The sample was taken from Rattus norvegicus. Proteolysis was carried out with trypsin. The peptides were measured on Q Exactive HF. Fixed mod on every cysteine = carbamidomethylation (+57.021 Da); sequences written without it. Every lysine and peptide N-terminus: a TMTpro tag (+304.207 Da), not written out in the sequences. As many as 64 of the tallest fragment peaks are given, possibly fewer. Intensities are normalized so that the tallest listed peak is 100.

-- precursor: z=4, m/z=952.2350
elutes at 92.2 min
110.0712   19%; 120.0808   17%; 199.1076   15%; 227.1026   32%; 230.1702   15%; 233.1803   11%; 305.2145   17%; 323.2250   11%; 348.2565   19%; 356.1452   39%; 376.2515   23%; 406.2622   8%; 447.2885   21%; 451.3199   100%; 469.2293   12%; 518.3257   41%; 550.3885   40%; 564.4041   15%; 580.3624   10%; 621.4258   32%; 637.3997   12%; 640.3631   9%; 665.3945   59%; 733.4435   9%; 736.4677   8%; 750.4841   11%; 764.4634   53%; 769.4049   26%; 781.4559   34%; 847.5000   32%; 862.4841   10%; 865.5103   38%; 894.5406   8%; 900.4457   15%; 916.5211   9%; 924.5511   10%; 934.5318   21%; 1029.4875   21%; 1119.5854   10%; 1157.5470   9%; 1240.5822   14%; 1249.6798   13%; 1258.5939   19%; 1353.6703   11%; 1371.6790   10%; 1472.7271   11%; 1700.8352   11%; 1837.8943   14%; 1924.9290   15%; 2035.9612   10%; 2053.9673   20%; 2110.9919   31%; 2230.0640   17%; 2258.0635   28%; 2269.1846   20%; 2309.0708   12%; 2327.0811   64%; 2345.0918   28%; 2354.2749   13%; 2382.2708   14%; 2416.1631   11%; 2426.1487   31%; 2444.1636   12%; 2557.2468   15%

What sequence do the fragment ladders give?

The precursor ion at m/z 952.2350 carries charge 4+, so its neutral mass is 3804.911 Da.

y ions read from the C-terminal end; the starting point is water plus a proton (19.018):
y1 451.3199: +432.3021 = K(+304.21)
y2 550.3885: +99.0686 = V
y3 621.4258: +71.0373 = A
y4 781.4559: +160.0301 = C(+57.02)
y5 894.5406: +113.0847 = L/I
y ion 1249.6798: +355.1392 = an open gap
Going from the last y ion to the whole peptide (MH+): 2556.24 = an open gap

b-ion series, N-terminus onward, starting at 1.007 (a proton):
b1 406.2622: +405.2549 = T with the terminal +304.21
b3 640.3631: +234.1009 = a gap (could be A + Y, or F + S, or H + P, in either order)
b4 769.4049: +129.0418 = E
b5 900.4457: +131.0408 = M
b6 1029.4875: +129.0418 = E
b7 1157.5470: +128.0595 = Q
b8 1258.5939: +101.0469 = T
b9 1371.6790: +113.0851 = L/I
b10 1472.7271: +101.0481 = T
b12 1700.8352: +228.1081 = a gap (could be D + L/I, or E + V, or M + P, in either order)
b13 1837.8943: +137.0591 = H
b14 1924.9290: +87.0347 = S
b15 2053.9673: +129.0383 = E
b16 2110.9919: +57.0246 = G
b17 2258.0635: +147.0716 = F
b18 2345.0918: +87.0283 = S
b19 2444.1636: +99.0718 = V
b20 2557.2468: +113.0832 = L/I

The steps fix T[234.1009]EMEQTLT[228.1081]HSEGFSVL[355.1392]LCAVK, where a mass stands for residues that they leave open. L is written for L/I.

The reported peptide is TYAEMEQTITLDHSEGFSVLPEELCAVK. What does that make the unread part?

234.1009 Da is YA, whose residues add up to 234.100.
228.1081 Da is LD, whose residues add up to 228.111.
355.1392 Da is PEE, whose residues add up to 355.138.
The peptide's calculated mass is 3804.909 Da.

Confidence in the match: 99%
Marked peaks: imm H at 110.0712, imm F at 120.0808, int. PE-28 at 199.1076, int. PE at 227.1026, tag ion at 305.2145, int. PEE at 356.1452, b1 at 406.2622, y1 at 451.3199, int. LPEE at 469.2293, y2 at 550.3885, y3 at 621.4258, b3 at 640.3631, b4 at 769.4049, y4 at 781.4559, y5 at 894.5406, b5 at 900.4457, b6 at 1029.4875, b7 at 1157.5470, b8-18 at 1240.5822, y8 at 1249.6798, b8 at 1258.5939, b9-18 at 1353.6703, b9 at 1371.6790, b10 at 1472.7271, b12 at 1700.8352, b13 at 1837.8943, b14 at 1924.9290, b15-18 at 2035.9612, b15 at 2053.9673, b16 at 2110.9919, a17 at 2230.0640, b17 at 2258.0635, b18-18 at 2327.0811, b18 at 2345.0918, a19 at 2416.1631, b19-18 at 2426.1487, b19 at 2444.1636, b20 at 2557.2468